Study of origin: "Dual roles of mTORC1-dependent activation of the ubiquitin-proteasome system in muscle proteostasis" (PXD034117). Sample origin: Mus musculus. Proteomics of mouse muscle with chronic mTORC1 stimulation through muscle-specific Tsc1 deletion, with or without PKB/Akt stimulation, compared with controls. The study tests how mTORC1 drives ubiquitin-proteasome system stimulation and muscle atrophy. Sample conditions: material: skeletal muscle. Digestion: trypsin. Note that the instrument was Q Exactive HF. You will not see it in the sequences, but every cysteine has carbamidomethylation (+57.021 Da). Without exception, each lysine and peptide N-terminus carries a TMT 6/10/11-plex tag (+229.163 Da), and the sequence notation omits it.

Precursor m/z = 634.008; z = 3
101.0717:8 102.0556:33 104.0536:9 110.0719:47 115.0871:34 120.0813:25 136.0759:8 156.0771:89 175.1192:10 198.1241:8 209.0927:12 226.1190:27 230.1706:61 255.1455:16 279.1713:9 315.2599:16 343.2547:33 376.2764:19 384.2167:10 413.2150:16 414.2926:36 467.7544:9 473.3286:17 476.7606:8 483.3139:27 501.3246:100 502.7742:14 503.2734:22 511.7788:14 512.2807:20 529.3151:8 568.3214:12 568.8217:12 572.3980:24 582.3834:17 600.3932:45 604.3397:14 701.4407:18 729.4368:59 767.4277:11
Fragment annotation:
156.0771 y1
255.1455 y2
413.2150 y4
343.2547 b1
414.2926 b2
501.3246 b3
600.3932 b4
729.4368 b5
483.3139 b3-H2O
582.3834 b4-H2O
315.2599 a1
473.3286 a3
572.3980 a4
701.4407 a5
198.1241 int PQ-CO
226.1190 int PQ
101.0717 imm Q
102.0556 imm E
110.0719 imm H
120.0813 imm F
230.1706 tag ion
Candidate peptides: {"LASVEPQGSEFLGTVH": 0.99}
Mods: only the fixed ones
Elemental formula: C82[13C]4H135N20[15N]O27
Calculated monoisotopic mass: 1898.9941 Da
Explained intensity: 74%
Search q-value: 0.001
Source protein: Basal cell adhesion molecule (Bcam, Q9R069)
Protein positions: 72-87
Taxon: Mus musculus
Order not fixed by the main ion series: P6-L12, G13-T14